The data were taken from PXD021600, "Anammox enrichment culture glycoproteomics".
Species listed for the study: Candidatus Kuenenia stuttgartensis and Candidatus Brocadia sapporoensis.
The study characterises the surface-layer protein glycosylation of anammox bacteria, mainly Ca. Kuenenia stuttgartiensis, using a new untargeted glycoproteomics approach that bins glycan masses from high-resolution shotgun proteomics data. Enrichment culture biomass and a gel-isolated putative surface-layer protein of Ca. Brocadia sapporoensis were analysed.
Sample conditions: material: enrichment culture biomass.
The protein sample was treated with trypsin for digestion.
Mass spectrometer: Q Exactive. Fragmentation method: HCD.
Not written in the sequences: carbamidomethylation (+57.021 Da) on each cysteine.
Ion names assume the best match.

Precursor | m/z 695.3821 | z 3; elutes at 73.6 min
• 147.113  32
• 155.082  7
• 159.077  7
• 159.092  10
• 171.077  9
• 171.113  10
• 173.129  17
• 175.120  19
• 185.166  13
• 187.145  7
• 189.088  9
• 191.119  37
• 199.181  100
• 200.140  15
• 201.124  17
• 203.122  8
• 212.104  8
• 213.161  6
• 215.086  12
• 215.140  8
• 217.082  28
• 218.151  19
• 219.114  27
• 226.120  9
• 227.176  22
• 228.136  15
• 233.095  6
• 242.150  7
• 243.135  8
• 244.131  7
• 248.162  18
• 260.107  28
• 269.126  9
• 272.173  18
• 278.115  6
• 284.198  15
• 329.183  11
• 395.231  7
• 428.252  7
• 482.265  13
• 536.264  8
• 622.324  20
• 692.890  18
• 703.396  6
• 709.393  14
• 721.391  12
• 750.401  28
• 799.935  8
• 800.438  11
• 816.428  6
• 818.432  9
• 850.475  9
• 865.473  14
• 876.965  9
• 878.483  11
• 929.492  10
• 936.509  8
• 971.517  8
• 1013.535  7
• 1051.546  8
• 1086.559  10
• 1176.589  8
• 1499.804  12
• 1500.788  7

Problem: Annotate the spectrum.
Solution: 147.113 y1, 218.151 y2, 622.324 y5, 721.391 y6, 1086.559 y9, 692.890 y12^2+, 1499.804 y13, 750.401 y13^2+, 799.935 y14^2+, 929.492 y17^2+, 227.176 b2, 284.198 b3, 200.140 y2-H2O, 201.124 y2-NH3, 329.183 y3-H2O, 199.181 a2, 242.150 int(IGA), 260.107 int(GAM), 800.438 y14^2+ 13C

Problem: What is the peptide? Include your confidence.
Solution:
- LIGAMVN[Deamidated]GLKDHLVFQEAK [98%]